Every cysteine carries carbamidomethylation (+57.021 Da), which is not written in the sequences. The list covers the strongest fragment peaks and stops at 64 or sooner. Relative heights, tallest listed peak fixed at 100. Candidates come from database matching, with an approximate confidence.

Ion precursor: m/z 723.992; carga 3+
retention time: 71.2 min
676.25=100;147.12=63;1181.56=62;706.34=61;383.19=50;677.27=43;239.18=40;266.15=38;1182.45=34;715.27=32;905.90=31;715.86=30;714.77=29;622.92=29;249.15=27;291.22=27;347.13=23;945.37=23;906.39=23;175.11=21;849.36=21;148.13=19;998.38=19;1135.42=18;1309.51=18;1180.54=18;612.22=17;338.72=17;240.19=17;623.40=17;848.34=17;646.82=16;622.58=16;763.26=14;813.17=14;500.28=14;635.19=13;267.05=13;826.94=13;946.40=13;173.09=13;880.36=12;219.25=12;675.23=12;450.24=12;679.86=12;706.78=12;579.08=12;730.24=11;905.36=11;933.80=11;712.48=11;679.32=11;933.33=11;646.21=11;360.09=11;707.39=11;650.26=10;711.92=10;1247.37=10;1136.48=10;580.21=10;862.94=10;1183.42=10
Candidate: SSGQSAQLLSHEPGDPPCM(+15.99)R [confident, 99%]
Formula: C87H140N28O33S2 | Theoretical neutral mass: 2168.9579 Da | Intensity explained: 36% | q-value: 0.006 | Organism: Mus musculus | Neutral mass: 2168.954 Da | Residues the ladder does not order: S1-Q4, S5-A6, S10-E12, G14-D15, P17-R20
Fragment ions:
- y4, 579.08
- y5, 676.25
- y5++, 338.72
- y7, 848.34
- y8, 945.37
- y11++, 650.26
- y12++, 706.34
- y13++, 763.26
- y14++, 826.94
- y16++, 905.90
- b4, 360.09
- b7, 646.21
- b6-H2O, 500.28
- a2, 147.12
- y1 or b2, 175.11
- b19++ or y18++, 998.38
- y5 M+1, 677.27
- y8 M+1, 946.40

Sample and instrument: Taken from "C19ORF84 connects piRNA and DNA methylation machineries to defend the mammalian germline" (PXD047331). Organism: Mus musculus. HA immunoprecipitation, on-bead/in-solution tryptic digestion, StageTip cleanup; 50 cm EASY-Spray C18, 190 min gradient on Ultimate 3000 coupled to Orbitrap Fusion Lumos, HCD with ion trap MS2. Proteolytic enzyme: trypsin. Run on Orbitrap Fusion Lumos, fragmented with HCD. Fragment m/z values are accurate only to about 0.5.